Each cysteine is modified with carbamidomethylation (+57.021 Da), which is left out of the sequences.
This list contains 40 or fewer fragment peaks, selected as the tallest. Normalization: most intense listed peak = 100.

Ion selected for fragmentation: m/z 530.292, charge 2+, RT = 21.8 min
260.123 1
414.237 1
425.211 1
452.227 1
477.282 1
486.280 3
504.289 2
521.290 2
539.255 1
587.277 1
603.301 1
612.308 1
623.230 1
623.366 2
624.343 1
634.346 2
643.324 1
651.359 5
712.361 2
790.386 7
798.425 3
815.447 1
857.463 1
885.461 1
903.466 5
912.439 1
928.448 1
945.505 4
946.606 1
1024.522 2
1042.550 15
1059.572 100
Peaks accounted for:
- y(5), 643.324
- y(6) +F, 790.386
- y(7) +L, 903.466
- b(4), 504.289
- b(5) +F, 651.359
- b(6) +F, 798.425
- b(7) +S, 885.461
- y(4)-NH3, 539.255
- b(4)-H2O, 486.280
- a(5), 623.366
- a(7), 857.463
- p-H2O(2+), 521.290
- p, 1059.572
Leading candidate: RLFSFFSR (confidence 0.99)
Modified residues: none
Monoisotopic mass: 1058.5661 Da
Matched intensity: 76%
Bond coverage: 7 of 7
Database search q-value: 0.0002
Source protein: RILP-like protein 1 (Rilpl1, Q9JJC6)
Residues: 358-365
Organism: Mus musculus
Precursor neutral mass: 1058.569 Da

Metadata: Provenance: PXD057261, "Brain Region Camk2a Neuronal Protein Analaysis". Sampled organism(s): Mus musculus. Sample details: extract: BONCAT-labelled protein enrichment (DBCO beads). Digestion enzyme: trypsin. MS instrument: timsTOF Pro.